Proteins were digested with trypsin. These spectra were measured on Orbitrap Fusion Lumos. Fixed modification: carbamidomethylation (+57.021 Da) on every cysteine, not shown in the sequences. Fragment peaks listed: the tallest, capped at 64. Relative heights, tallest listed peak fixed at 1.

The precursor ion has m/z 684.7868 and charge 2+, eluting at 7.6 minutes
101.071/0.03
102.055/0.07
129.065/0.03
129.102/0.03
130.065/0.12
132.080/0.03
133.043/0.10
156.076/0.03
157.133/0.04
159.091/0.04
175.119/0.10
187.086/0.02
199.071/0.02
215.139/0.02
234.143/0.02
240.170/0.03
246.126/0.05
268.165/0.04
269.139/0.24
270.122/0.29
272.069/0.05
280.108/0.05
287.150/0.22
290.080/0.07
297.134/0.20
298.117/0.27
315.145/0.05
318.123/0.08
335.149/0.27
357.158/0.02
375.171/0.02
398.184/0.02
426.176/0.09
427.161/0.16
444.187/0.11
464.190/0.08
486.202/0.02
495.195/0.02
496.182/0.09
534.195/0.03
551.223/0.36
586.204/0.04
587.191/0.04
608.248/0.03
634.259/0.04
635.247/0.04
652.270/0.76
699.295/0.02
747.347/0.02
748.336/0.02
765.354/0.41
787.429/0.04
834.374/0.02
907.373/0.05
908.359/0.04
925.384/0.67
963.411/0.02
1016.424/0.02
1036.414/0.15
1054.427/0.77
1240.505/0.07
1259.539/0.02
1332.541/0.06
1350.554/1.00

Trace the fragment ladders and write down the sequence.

In neutral form, the 2+ precursor at m/z 684.7868 has a mass of 1367.559 Da.

Stepping through the y ions from the C-terminus, beginning from water plus a proton (19.018):
y1 175.119: +156.101 = R
y2 335.149: +160.030 = C(+57.02)
y3 464.190: +129.041 = E
y4 551.223: +87.033 = S
y5 652.270: +101.047 = T
y6 765.354: +113.084 = L/I
y7 925.384: +160.030 = C(+57.02)
y8 1054.427: +129.043 = E
y9 1240.505: +186.078 = W
Delta mass, final y ion to intact peptide (MH+): 128.06 = Q

b ions: N-terminus first, starting mass one proton (1.007):
b2 315.145: +314.138 = a gap that fits Q + W (order open)
b3 444.187: +129.042 = E

The matching peptide is QWECLTSECR; 1367.560 Da is its calculated mass. These steps cannot tell L from I.

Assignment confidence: 0.99
Peak assignments:
m/z 1054.43: y_8
m/z 652.27: y_5
m/z 925.38: y_7
m/z 765.35: y_6
m/z 551.22: y_4
m/z 335.15: y_2
m/z 298.12: b_2-NH3
m/z 287.15: a_2
m/z 297.13: b_2-H2O
m/z 427.16: b_3-NH3
m/z 1036.41: y_8-H2O
m/z 444.19: b_3
m/z 133.04: immonium C(cam)
m/z 175.12: y_1
m/z 426.18: b_3-H2O
m/z 318.12: y_2-NH3
m/z 464.19: y_3
m/z 102.06: immonium E
m/z 290.08: internal EC
m/z 1240.51: y_9
m/z 315.15: b_2
m/z 272.07: internal EC-H2O
m/z 907.37: y_7-H2O
m/z 587.19: b_4-NH3
m/z 159.09: immonium W
m/z 908.36: y_7-NH3
m/z 635.25: y_5-NH3
m/z 634.26: y_5-H2O
m/z 586.20: b_4-H2O
m/z 534.20: y_4-NH3
m/z 101.07: a_1
m/z 375.17: internal CLT
m/z 747.35: y_6-H2O
m/z 699.30: b_5-H2O
m/z 215.14: internal LT
m/z 357.16: internal CLT-H2O